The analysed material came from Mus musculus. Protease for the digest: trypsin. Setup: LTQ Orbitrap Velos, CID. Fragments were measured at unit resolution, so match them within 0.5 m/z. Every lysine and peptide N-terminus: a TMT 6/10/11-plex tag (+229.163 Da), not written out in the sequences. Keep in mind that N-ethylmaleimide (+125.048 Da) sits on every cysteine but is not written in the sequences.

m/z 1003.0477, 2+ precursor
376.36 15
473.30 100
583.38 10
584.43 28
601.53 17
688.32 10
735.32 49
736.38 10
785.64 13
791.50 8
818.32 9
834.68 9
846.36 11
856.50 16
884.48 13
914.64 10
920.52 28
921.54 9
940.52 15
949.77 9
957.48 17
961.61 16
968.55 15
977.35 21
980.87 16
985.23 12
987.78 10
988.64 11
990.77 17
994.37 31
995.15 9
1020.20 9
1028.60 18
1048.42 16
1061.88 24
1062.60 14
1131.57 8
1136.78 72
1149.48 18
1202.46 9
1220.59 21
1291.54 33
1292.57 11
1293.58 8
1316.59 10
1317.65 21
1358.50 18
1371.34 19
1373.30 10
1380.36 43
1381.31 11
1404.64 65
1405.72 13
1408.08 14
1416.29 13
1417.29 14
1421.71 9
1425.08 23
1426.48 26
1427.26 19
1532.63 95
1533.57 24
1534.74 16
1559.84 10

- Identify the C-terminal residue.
  Lysine (K)

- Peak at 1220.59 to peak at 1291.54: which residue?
  That is a gap of 70.95, so it matches alanine (A) (residue mass 71.04).

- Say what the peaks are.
  376.36	y1
473.30	y2
583.38	y3-H2O
688.32	b5
818.32	a7
846.36	b7
856.50	y6
940.52	y7-NH3
957.48	y7
977.35	b8
994.37	precursor-H2O^2
1028.60	y8
1048.42	b9
1131.57	b10-H2O
1149.48	b10
1202.46	b11-H2O
1220.59	b11
1291.54	b12
1292.57	b12 M+1
1317.65	y11
1404.64	b13
1405.72	b13 M+1
1532.63	b14
1533.57	b14 M+1
1559.84	y14

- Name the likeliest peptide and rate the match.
  SEGANGTMATAAIQPK, probability 0.99

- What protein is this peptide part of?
  SH3 domain-containing kinase-binding protein 1 (Sh3kbp1, Q8R550), residues 237 to 252.